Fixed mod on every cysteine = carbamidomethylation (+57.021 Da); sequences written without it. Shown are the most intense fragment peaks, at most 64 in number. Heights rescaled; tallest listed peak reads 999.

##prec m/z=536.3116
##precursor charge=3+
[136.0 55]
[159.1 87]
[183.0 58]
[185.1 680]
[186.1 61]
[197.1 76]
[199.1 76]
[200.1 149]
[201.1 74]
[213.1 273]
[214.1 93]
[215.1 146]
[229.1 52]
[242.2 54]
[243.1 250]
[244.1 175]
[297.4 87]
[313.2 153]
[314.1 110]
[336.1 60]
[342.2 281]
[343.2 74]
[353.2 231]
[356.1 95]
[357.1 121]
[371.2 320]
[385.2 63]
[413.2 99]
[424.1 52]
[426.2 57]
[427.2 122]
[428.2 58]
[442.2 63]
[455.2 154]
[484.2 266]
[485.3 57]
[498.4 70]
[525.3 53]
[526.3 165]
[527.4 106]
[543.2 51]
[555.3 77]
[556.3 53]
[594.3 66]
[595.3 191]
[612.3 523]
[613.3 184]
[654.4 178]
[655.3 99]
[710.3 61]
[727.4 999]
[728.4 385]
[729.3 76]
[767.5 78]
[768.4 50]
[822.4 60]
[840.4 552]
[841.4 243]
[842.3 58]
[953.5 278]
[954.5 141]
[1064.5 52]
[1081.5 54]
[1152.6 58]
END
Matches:
- VLELAQLLDQIWR[+10.0083] (0.99)
Formula: C68[13C]6H121N15[15N]4O20
Theoretical neutral mass: 1605.9118 Da
Precursor error: +0.7 ppm
Bonds covered: 11 of 12
Protein match: Cleavage and polyadenylation specificity factor subunit 2 (CPSF2, Q9P2I0)
Taxon: Homo sapiens
Stretches of unproven order: V1-L2
Interpreted peaks: 727.4 y5, 185.1 y1, 840.4 y6, 612.3 y4, 728.4 y5 iso1, 371.2 y2, 342.2 b3, 953.5 y7, 213.1 b2, 484.2 y3, 841.4 y6 iso1, 353.2 y2-H2O, 595.3 y4-NH3, 613.3 y4 iso1, 654.4 b6, 526.3 b5, 455.2 b4, 954.5 y7 iso1, 427.2 a4, 655.3 b6 iso1, 159.1 imm W, 767.5 b7, 594.3 y4-H2O, 710.3 y5-NH3, 822.4 y6-H2O, 1152.6 y9, 485.3 y3 iso1, 1081.5 y8, 1064.5 y8-NH3, 768.4 b7 iso1

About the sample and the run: Organism: Homo sapiens. Acquisition was done on Orbitrap Fusion. Low-resolution MS/MS; allow 0.5 m/z on fragment masses.